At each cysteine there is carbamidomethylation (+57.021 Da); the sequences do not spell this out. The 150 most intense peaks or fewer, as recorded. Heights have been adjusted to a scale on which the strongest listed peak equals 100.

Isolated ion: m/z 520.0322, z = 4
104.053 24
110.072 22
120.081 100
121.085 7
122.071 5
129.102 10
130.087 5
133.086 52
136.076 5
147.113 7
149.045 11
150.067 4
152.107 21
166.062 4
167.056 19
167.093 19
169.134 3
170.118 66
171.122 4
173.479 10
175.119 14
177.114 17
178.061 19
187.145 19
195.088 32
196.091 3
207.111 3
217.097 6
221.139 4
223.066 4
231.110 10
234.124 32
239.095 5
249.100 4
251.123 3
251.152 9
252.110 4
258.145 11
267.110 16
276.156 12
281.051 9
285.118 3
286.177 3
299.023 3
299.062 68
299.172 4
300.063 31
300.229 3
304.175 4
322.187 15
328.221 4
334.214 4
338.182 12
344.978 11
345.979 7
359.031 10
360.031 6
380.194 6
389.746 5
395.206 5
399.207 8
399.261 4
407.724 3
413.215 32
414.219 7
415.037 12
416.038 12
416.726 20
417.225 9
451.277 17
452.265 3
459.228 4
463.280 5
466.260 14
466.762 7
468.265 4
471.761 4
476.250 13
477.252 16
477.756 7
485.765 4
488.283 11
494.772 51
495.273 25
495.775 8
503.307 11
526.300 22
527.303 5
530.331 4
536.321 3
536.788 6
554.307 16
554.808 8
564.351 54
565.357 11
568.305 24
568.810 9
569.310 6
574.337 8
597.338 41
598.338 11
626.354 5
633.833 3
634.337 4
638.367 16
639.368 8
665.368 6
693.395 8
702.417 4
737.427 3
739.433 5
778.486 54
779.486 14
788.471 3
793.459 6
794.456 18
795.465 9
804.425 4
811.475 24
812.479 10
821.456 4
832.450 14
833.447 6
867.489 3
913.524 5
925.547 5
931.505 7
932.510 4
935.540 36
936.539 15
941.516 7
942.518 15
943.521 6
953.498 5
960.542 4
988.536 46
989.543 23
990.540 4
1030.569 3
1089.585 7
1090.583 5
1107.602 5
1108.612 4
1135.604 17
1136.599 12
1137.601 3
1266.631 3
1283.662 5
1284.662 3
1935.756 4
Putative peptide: GHGLRPVDVGFMK[hydroxyisobutyryl]ALHEK
Confidence: 90%
Lower-ranked matches: none close
Formula: C93H149N27O25S | Calculated monoisotopic mass: 2076.0939 Da | Measured neutral mass: 2076.100 Da | Peptide ends: one end was not made by the enzyme | Order taken from the database: G1-H2, L4-D8
Explained peaks: 120.08: immonium F; 494.77: b10++; 988.54: b10; 597.34: y5; 195.09: b2; 413.22: y3; 495.27: b10++ isotope; 568.31: b11++; 811.48: y6; 104.05: immonium M; 989.54: b10 isotope; 110.07: immonium H; 526.30: y4; 416.73: b8++; 167.09: a2; 1135.60: b11; 267.11: int HE; 322.19: int ALH; 942.52: y7; 832.45: b8; 466.26: b9++; 1136.60: b11 isotope; 276.16: y2; 258.15: y2-H2O; 598.34: y5 isotope; 129.10: y1-H2O; 812.48: y6 isotope; 251.15: int LH; 568.81: b11++ isotope; 417.23: b8++ isotope; 495.78: b10++ 2nd isotope; 147.11: y1; 466.76: b9++ isotope; 121.09: immonium F isotope; 414.22: y3 isotope; 931.51: b9; 1089.59: y8; 380.19: int LHE; 793.46: y6-H2O; 943.52: y7 isotope; 569.31: b11++ 2nd isotope; 833.45: b8 isotope; 1107.60: a11; 395.21: y3-H2O; 130.09: y1-NH3; 527.30: y4 isotope; 1090.58: y8 isotope; 299.17: y5++; 990.54: b10 2nd isotope; 634.34: b12++ isotope; 1108.61: a11 isotope; 399.26: int K[hydroxyisobutyryl]AL; 471.76: y7++; 485.77: b10-H2O++; 932.51: b9 isotope; 249.10: int HE-H2O; 960.54: a10; 252.11: b3; 633.83: b12++; 407.72: b8-H2O++; 536.32: int K[hydroxyisobutyryl]ALH; 196.09: b2 isotope; 207.11: y3++; 1137.60: b11 2nd isotope; 286.18: int K[hydroxyisobutyryl]A

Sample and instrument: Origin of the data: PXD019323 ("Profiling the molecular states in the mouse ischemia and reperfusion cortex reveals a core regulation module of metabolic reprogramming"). The sample was obtained from Mus musculus. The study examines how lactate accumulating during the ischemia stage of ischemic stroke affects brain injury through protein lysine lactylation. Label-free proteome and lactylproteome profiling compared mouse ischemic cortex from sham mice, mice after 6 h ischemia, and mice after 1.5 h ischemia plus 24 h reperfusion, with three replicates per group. enzyme=trypsin. Spectra were recorded on Q Exactive Plus using HCD fragmentation.